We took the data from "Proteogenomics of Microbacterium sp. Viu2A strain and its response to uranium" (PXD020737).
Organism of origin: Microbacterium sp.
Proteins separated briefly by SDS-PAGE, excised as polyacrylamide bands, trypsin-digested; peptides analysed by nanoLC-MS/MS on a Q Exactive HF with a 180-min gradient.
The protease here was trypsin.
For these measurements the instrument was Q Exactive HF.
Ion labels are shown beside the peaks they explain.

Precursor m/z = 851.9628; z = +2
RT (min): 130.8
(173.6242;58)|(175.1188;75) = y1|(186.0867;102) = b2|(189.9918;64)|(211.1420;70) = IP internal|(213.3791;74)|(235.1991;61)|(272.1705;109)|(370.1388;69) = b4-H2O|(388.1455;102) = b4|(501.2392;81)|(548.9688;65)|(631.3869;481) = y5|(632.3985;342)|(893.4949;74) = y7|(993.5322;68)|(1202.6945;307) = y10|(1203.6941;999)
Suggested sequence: GQSDIPLVFDPFLVR
Confidence: high, 90%
PTMs: none
Formula: C80H123N19O22
Calculated mass: 1701.9090 Da
Precursor error: +1.2 ppm
Bond coverage: 6 of 14
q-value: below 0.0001
Precursor neutral mass: 1701.911 Da